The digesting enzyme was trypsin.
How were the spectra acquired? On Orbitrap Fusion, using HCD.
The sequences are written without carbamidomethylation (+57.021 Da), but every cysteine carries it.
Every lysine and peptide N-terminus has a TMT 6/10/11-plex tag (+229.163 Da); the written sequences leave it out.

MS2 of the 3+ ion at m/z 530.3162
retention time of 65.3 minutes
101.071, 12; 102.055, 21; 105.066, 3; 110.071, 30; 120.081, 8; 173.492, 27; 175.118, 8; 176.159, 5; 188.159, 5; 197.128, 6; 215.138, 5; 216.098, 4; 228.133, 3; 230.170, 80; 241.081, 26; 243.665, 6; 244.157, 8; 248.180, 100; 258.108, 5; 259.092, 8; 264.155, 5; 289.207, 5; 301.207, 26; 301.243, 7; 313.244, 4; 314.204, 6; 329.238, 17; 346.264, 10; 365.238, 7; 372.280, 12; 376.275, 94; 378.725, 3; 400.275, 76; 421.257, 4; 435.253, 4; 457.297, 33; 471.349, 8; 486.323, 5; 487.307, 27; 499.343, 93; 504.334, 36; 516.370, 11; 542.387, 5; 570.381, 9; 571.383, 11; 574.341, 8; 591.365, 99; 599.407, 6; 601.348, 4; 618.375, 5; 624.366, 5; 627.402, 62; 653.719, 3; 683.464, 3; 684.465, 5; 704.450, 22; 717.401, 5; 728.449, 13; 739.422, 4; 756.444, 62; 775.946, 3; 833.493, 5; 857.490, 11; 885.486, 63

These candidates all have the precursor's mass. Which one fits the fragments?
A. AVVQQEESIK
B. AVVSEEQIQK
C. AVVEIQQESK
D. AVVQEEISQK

AVVQEEISQK, option D.

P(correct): 99%
Marked peaks:
mz,ion
101.071,Q immonium
102.055,E immonium
216.098,internal SQ
228.133,internal VQ
230.170,cleaved tag
241.081,internal EE-H2O
244.157,y2-NH3²⁺
258.108,internal QE
259.092,internal EE
301.207,b1
372.280,a2
376.275,y1
400.275,b2
471.349,a3
486.323,y2-H2O
487.307,y2-NH3
499.343,b3
504.334,y2
574.341,y3-NH3
591.365,y3
599.407,a4
627.402,b4
704.450,y4
728.449,a5
739.422,b5-NH3
756.444,b5
833.493,y5
857.490,a6
885.486,b6